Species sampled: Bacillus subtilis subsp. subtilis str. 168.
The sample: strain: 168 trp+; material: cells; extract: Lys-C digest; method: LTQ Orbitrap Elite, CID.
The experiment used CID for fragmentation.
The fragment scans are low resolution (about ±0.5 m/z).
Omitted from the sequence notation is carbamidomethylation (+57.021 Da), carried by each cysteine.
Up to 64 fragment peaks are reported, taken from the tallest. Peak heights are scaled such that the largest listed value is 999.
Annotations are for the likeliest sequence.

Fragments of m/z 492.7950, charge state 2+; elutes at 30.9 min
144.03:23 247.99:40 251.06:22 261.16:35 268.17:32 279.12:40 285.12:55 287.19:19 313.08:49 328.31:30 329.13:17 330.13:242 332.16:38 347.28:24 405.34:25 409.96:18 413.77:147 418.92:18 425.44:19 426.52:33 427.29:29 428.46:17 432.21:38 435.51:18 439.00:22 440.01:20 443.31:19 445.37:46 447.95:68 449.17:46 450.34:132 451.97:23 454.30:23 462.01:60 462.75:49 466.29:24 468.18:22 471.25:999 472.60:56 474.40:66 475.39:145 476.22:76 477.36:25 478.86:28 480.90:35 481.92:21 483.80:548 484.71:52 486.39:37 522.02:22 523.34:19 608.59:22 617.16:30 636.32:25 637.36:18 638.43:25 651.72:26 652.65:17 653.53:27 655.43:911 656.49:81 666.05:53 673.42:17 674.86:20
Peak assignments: 261.16 y2+, 313.08 b3-NH3+, 330.13 b3+, 332.16 y3+, 413.77 y7++, 445.37 y4+, 483.80 p-H2O++, 636.32 b6-NH3+, 653.53 b6+, 655.43 y6+, 656.49 y6+ iso1
Possible sequences:
- TGK(+43.01)PILANK (0.75)
- (+43.01)-TGKPILANK (0.15)
From protein: Dihydroorotate dehydrogenase B (NAD(+)), catalytic subunit (pyrD, P25996)
Organism: Bacillus subtilis